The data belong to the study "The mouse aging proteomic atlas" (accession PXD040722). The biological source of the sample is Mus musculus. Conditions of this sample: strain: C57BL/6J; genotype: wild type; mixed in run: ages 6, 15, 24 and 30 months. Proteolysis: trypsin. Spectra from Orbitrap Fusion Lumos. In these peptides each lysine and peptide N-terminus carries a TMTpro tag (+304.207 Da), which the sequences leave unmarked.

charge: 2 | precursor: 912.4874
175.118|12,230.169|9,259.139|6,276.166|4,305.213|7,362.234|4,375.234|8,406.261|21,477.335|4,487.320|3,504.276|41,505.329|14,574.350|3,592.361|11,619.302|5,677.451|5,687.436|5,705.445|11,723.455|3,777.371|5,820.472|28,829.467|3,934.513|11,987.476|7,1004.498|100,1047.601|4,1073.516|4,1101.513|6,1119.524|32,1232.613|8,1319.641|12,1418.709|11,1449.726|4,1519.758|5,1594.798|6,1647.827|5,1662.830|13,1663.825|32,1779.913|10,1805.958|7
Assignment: TVSLN(deam)NLSADEVTR
Reliability: 99%
Runners-up: none found
Elemental formula: C70[13C]7H131N19[15N]2O29
Monoisotopic mass: 1822.9597 Da
Error: +0.3 ppm
Explained intensity: 79%
Backbone bonds with an ion: 12 of 13
Protein's organism: Mus musculus
Order not shown by the fragments: S8-A9
Ion assignments: 175.118: y1 | 276.166: y2 | 375.234: y3 | 504.276: y4 | 619.302: y5 | 777.371: y7 | 1004.498: y9 | 1119.524: y10 | 1232.613: y11 | 1319.641: y12 | 1418.709: y13 | 406.261: b1 | 505.329: b2 | 592.361: b3 | 705.445: b4 | 820.472: b5 | 934.513: b6 | 1047.601: b7 | 1449.726: b11 | 259.139: y2-NH3 | 987.476: y9-NH3 | 1101.513: y10-H2O | 487.320: b2-H2O | 574.350: b3-H2O | 687.436: b4-H2O | 477.335: a2 | 677.451: a4 | 305.213: tag ion